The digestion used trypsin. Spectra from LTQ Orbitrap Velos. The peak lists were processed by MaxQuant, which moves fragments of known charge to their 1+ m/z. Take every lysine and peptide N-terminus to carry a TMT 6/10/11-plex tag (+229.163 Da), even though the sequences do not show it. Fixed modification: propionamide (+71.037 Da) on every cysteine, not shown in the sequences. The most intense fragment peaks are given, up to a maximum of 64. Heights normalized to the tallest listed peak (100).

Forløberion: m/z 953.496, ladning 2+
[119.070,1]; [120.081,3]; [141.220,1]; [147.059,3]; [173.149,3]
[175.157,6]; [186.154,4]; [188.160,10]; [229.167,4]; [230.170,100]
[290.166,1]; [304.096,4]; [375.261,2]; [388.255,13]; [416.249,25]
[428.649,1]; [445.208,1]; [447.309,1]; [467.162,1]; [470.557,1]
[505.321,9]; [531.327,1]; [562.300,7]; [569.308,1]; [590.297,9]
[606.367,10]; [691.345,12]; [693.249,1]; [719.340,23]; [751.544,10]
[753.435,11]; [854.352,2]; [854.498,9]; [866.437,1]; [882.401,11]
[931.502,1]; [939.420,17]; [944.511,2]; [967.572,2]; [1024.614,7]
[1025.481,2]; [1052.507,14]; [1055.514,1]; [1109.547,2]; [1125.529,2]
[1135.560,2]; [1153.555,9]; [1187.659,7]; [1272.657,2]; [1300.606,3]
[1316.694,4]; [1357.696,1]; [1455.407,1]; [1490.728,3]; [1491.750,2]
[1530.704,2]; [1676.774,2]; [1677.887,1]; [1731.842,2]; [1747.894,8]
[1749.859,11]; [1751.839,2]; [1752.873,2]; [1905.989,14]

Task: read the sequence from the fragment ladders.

A precursor at m/z 953.496 with charge 2+ means a neutral mass of 1904.977 Da.

Beginning at water plus a proton (19.018), read the y ions from the C-terminus:
y2 505.321: +486.303 = a gap that fits E + K(+229.16) (order open)
y3 606.367: +101.046 = T
y4 753.435: +147.068 = F
y6 967.572: +214.137 = a gap that fits L/I + T (order open)
y8 1187.659: +220.087 = a gap that fits G + Y (order open)
y9 1316.694: +129.035 = E
y10 1490.728: +174.034 = C(+71.04)
From the last y ion up to MH+: 415.26 = W with the terminal +229.16

b series (read from the N-terminus; start 1.007, a proton):
b1 416.249: +415.242 = W with the terminal +229.16
b2 590.297: +174.048 = C(+71.04)
b3 719.340: +129.043 = E
b4 882.401: +163.061 = Y
b5 939.420: +57.019 = G
b6 1052.507: +113.087 = L/I
b7 1153.555: +101.048 = T
b? 1530.704: +377.149 = an open gap
From the final b ion to the full peptide (MH+, water subtracted): 357.27 = K(+229.16)

Across the two ladders, b 1530.704 to the complement of y 505.321: 129.03 = E

Peptide: WCEYGLTFTEK | calculated mass: 1904.975 Da. The steps do not tell L from I, so the letters chosen there are not shown by the ladders.

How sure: 99%
Assignments:
120.081  immonium F
230.170  tag ion
304.096  internal CE
388.255  a1+
416.249  b1+
467.162  internal CEY
505.321  y2+
562.300  a2+
590.297  b2+
606.367  y3+
691.345  a3+
719.340  b3+
753.435  y4+
882.401  b4+
939.420  b5+
967.572  y6+
1052.507  b6+
1153.555  b7+
1187.659  y8+
1316.694  y9+
1490.728  y10+
1530.704  b10+
1905.989  prec+